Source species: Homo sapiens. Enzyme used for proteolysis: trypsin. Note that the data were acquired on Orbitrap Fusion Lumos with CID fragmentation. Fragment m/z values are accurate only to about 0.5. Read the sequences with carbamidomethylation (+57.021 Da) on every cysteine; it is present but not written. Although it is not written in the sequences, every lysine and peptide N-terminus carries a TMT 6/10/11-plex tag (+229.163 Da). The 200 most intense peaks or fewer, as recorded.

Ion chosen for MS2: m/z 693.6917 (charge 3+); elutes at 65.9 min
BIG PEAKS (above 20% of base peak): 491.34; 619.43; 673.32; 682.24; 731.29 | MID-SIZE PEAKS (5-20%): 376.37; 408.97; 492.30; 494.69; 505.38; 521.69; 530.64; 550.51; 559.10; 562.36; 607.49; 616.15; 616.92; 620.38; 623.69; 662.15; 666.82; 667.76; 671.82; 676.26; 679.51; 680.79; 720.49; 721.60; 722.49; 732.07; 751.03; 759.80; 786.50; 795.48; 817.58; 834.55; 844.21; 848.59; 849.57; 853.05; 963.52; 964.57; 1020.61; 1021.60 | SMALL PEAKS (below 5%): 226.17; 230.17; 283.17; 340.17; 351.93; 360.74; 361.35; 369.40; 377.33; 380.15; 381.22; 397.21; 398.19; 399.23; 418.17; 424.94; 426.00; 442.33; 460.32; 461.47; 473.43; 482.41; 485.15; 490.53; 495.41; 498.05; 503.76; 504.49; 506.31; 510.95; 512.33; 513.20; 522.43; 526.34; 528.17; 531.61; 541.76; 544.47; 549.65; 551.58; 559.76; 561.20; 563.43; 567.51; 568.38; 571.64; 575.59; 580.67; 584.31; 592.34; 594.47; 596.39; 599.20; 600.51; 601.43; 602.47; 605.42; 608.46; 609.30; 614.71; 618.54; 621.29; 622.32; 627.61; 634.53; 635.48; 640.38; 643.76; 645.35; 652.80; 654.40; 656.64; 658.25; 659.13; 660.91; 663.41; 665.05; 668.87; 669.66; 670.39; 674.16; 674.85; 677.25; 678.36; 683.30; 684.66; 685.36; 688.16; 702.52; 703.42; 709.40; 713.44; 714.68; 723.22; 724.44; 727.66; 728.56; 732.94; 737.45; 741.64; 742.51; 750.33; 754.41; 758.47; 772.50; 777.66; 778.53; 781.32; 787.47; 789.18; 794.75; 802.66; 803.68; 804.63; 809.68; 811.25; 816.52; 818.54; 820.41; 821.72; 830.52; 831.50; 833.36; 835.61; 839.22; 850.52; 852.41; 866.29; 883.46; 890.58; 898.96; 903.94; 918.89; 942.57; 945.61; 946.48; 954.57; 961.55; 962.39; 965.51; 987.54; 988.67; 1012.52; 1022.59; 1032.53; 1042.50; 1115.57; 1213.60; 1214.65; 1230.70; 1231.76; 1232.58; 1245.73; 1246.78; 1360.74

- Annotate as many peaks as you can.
  376.37 y1+ +K; 491.34 y2+ +D; 562.36 y3+ +A; 619.43 y4+ +G; 834.55 y6+ +NT; 530.64 y8++ +PQ; 559.10 y9++ +G; 460.32 b2+ +MV; 848.59 b5+ +M[Oxidation]IQ; 963.52 b6+ +D; 1020.61 b7+ +G; 510.95 b7++; 1245.73 b9+ +PQ; 731.29 b11++ +NT; 601.43 y4-H2O+; 816.52 y6-H2O+; 831.50 b5-NH3+; 550.51 b8-H2O++ or y9-NH3++; 607.49 b3+ or y10-H2O++; 680.79 y11++ or b10++; 720.49 y5+ or b4+; 377.33 y1+ iso1; 461.47 b2+ iso1; 492.30 y2+ iso1; 563.43 y3+ iso1; 620.38 y4+ iso1; 835.61 y6+ iso1

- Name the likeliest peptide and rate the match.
  MVM[Oxidation]IQDGPQNTGADK (prob. 85%); or M[Oxidation]VMIQDGPQNTGADK (prob. 15%)

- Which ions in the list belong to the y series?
  y1, y2, y3, y4, y6, y8 and y9.

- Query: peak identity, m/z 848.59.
  m/z 848.59 is assigned as b5+, that is, the first 5 residues (MVMIQ), charge 1+.

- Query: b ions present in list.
  b2, b5, b6, b7, b9 and b11.